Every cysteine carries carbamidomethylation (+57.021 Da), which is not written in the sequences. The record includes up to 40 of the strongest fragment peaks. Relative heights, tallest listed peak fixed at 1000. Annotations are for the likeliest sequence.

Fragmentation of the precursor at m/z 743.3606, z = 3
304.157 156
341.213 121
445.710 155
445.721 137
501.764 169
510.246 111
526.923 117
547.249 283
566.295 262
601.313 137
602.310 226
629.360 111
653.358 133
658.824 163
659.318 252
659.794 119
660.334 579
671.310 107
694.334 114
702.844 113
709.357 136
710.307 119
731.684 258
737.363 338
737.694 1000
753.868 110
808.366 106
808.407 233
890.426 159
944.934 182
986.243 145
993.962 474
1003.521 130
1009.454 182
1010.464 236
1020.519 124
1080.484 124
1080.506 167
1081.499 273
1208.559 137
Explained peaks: 304.157 y(2) | 547.249 y(4) | 660.334 y(5) | 1009.454 y(8) | 1080.506 y(9) | 1208.559 y(10) | 993.962 y(16)++ | 341.213 b(3) | 1020.519 b(8) | 890.426 b(7)-NH3 | 445.710 b(7)-NH3++ | 501.764 b(8)-H2O++ | 601.313 b(10)-H2O++ | 658.824 b(11)-H2O++ | 659.318 b(11)-NH3++ | 702.844 b(12)-NH3++ | 737.363 prec-H2O+++ | 737.694 prec-NH3+++
Leading candidate: QLVDWHQLQADSFIQDER (confidence 0.90)
Chemical formula: C98H146N28O32; Calculated monoisotopic mass: 2227.0658 Da; Error: -2.6 ppm; Explained intensity: 57%; Bond coverage: 8 of 17; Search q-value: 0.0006; Organism: Homo sapiens

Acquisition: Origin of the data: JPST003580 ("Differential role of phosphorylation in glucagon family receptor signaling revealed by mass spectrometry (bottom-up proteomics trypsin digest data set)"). Organism: Homo sapiens. Recorded for this sample: strain: FreeStyle 293-F; material: cells; treatment: biotinylated GCGR antagonist; dose: 1 µM; time: 10 min. Proteolysis: trypsin.